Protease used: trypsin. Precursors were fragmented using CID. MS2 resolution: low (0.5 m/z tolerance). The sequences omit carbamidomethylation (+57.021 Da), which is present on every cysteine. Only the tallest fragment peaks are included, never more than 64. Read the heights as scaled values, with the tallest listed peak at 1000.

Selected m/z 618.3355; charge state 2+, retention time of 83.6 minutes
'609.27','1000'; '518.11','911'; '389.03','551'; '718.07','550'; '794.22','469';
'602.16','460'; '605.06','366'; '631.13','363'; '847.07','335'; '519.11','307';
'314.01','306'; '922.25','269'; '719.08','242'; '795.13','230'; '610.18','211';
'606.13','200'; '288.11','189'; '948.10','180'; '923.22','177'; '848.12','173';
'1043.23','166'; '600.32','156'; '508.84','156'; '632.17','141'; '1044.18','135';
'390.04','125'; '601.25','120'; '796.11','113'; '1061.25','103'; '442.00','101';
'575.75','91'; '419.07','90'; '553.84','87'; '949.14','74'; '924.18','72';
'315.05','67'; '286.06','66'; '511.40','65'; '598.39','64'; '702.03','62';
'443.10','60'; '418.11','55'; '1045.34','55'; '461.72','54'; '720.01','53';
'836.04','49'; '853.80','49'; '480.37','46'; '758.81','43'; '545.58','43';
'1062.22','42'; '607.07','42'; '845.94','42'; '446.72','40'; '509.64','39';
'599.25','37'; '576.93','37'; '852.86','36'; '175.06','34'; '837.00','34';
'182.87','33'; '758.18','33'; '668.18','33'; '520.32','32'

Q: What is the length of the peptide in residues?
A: 10 residues.

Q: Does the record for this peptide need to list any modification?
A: Yes, this peptide carries acetylation on the N-terminus.

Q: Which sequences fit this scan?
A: (ac)-SALQYLETLR
Chance of being right: 0.99

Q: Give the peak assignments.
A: 288.11 -> y(2), 389.03 -> y(3), 518.11 -> y(4), 631.13 -> y(5), 794.22 -> y(6), 922.25 -> y(7), 461.72 -> y(7)^2, 553.84 -> y(9)^2, 314.01 -> b(3), 442.00 -> b(4), 605.06 -> b(5), 718.07 -> b(6), 847.07 -> b(7), 1061.25 -> b(9), 182.87 -> b(2)-18, 1043.23 -> b(9)-18, 286.06 -> a(3), 609.27 -> prec-18^2, 390.04 -> y(3) isotope, 519.11 -> y(4) isotope, 632.17 -> y(5) isotope, 719.08 -> b(6) isotope, 795.13 -> y(6) isotope, 848.12 -> b(7) isotope, 923.22 -> y(7) isotope, 1044.18 -> b(9)-18 isotope, 1062.22 -> b(9) isotope

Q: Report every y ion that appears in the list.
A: y2, y3, y4, y5, y6, y7 and y9.

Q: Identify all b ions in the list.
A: b3, b4, b5, b6, b7 and b9.

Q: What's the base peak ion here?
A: m/z 609.27 is assigned as prec-18^2, that is, the whole peptide after loss of water.